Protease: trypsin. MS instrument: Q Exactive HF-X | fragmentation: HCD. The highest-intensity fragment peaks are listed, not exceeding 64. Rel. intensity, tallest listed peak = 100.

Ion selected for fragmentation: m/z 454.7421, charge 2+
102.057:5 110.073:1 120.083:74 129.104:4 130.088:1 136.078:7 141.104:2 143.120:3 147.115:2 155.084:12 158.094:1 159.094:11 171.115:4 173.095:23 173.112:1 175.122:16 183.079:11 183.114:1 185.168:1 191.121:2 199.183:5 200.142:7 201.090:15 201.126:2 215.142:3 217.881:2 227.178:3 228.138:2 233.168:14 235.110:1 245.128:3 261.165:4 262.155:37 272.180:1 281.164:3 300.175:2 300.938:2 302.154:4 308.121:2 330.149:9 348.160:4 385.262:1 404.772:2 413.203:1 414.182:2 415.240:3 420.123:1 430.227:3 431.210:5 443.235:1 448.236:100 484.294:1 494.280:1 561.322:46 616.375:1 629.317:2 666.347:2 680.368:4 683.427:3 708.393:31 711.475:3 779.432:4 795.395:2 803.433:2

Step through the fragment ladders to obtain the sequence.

Precursor record: m/z 454.7421 | charge 2+ | neutral mass 907.470 Da.

y ladder (C-terminus first), start = water + proton (19.018):
y1 175.122: +156.104 = R
y2 262.155: +87.033 = S
y3 448.236: +186.081 = W
y4 561.322: +113.086 = L/I
y5 708.393: +147.071 = F
y6 779.432: +71.039 = A
Subtracting the last y ion from MH+: 129.04 = E

Beginning at a proton (1.007), read the b ions from the N-terminus:
b2 201.090: +200.083 = tentatively A + E, order unknown
b3 348.160: +147.070 = F

For the matched peptide, EAFLWSR, the calculated mass is 907.455 Da. Note that the steps do not separate L from I.

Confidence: almost certain, 99%
Peak labels: y3 = 448.236; imm. F = 120.083; y4 = 561.322; y2 = 262.155; y5 = 708.393; a2 = 173.095; y1 = 175.122; b2 = 201.090; int FL-28 = 233.168; b2-18 = 183.079; imm. W = 159.094; b3-18 = 330.149; a1 = 102.057; y3-17 = 431.210; int FL = 261.165; y6 = 779.432; b3 = 348.160; y2-17 = 245.128; y3-18 = 430.227; y4^2 = 281.164; b5-18 = 629.317; int LW = 300.175; b4-18 = 443.235; y1-17 = 158.094; int LW-28 = 272.180